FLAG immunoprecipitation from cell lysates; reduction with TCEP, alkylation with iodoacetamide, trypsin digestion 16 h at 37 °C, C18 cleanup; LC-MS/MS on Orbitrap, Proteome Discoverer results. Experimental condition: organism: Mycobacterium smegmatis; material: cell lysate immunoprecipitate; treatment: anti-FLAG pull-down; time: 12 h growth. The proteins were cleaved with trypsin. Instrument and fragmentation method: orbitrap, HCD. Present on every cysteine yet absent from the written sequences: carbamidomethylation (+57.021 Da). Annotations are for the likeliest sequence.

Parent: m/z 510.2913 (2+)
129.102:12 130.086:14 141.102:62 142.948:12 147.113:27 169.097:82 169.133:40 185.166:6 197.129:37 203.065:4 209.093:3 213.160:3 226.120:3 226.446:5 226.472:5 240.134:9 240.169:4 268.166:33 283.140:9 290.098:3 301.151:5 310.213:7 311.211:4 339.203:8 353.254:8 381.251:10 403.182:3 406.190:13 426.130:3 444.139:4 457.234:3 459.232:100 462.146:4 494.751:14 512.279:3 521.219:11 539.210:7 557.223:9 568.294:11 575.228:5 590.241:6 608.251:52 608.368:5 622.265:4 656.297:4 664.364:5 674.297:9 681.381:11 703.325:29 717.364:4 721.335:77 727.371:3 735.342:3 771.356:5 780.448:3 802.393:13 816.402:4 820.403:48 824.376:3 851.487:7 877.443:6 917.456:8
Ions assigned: y6 = 568.294; y7 +I = 681.381; y8 +V = 780.448; y9 +A = 851.487; b2 +PA = 169.097; b3 +A = 240.134; b4 +V = 339.203; a2 = 141.102
Plausible peptides:
#1 PAAVIGAAHGR: very weak
Observed mass: 1018.568 Da